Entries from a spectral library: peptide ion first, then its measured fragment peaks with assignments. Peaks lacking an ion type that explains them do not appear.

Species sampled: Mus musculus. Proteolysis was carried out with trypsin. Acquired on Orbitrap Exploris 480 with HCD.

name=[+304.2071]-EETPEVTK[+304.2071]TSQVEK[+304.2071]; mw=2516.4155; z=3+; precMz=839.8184
m/z | intensità | assegnazione
305.216 | 529 | whole tag
406.265 | 137 | a1
434.260 | 509 | b1
451.323 | 661 | y1
535.308 | 141 | a2
562.355 | 128 | y2-H2O
563.304 | 750 | b2
580.366 | 721 | y2
636.357 | 213 | a3
664.352 | 999 | b3
679.436 | 387 | y3
761.938 | 273 | b8^2
764.968 | 224 | y8^2
807.496 | 198 | y4
812.463 | 135 | b9^2
814.501 | 155 | y9^2
833.812 | 166 | precursor-H2O^3
890.449 | 396 | b5
894.528 | 472 | y5
920.009 | 265 | b11^2
927.552 | 550 | y11^2
969.545 | 291 | b12^2
978.075 | 157 | y12^2
989.517 | 396 | b6
995.576 | 683 | y6
1034.065 | 184 | b13^2
1042.598 | 209 | y13^2
1090.566 | 112 | b7
1528.932 | 194 | y8
Est. probability: 99%

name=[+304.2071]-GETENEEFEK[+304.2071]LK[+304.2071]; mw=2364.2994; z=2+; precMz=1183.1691
m/z | intensità | assegnazione
305.217 | 599 | whole tag
451.323 | 999 | y1
491.284 | 287 | b2
564.409 | 286 | y2
835.418 | 250 | b5
958.009 | 207 | b11^2
964.463 | 502 | b6
996.716 | 331 | y3
1093.503 | 411 | b7
1125.757 | 208 | y4
1212.582 | 216 | a8
1240.572 | 294 | b8
1272.828 | 343 | y5
1369.617 | 349 | b9
1401.872 | 285 | y6
Est. probability: 99%

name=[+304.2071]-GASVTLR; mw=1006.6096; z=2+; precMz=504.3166
m/z | intensità | assegnazione
157.110 | 57 | y1-H2O
158.093 | 210 | y1-NH3
175.120 | 999 | y1
271.178 | 191 | y2-NH3
288.205 | 73 | y2
305.216 | 277 | whole tag
405.280 | 139 | a2
433.276 | 868 | b2
488.323 | 57 | y4
520.311 | 67 | b3
558.327 | 86 | y5-NH3
575.355 | 58 | y5
692.434 | 71 | a5
720.428 | 214 | b5
Est. probability: 90%

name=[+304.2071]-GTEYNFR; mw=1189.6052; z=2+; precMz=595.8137
m/z | intensità | assegnazione
120.082 | 511 | imm F
136.076 | 562 | imm Y
158.093 | 264 | y1-NH3
175.120 | 999 | y1
305.163 | 277 | y2-NH3
305.216 | 123 | whole tag
322.189 | 138 | y2
362.238 | 102 | b1
419.207 | 262 | y3-NH3
436.233 | 128 | y3
445.276 | 44 | b2-H2O
463.287 | 185 | b2
564.335 | 115 | a3
582.269 | 118 | y4-NH3
592.330 | 749 | b3
599.297 | 553 | y4
727.398 | 126 | a4
728.339 | 61 | y5
755.395 | 286 | b4
829.388 | 113 | y6
841.444 | 91 | a5
869.439 | 348 | b5
Est. probability: 99%

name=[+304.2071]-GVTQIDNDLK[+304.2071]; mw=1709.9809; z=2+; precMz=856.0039
m/z | intensità | assegnazione
230.115 | 86 | internal-TQ
305.216 | 288 | whole tag
362.238 | 451 | b1
433.312 | 271 | a2
451.323 | 770 | y1
461.307 | 622 | b2
544.345 | 56 | b3-H2O
562.356 | 429 | b3
564.408 | 999 | y2
662.420 | 182 | a4
672.403 | 123 | b4-H2O
679.436 | 210 | y3
690.415 | 815 | b4
775.505 | 154 | a5
776.454 | 60 | y4-NH3
793.479 | 608 | y4
803.500 | 420 | b5
847.000 | 80 | precursor-H2O^2
847.493 | 94 | precursor-NH3^2
891.485 | 43 | y5-NH3
908.507 | 429 | y5
918.529 | 558 | b6
1021.592 | 275 | y6
1032.572 | 237 | b7
1130.573 | 62 | b8-NH3
1132.627 | 44 | y7-NH3
1147.599 | 872 | b8
1149.654 | 170 | y7
1232.690 | 43 | y8-H2O
1233.682 | 72 | y8-NH3
1250.700 | 229 | y8
1260.685 | 310 | b9
1349.767 | 72 | y9
Est. probability: 99%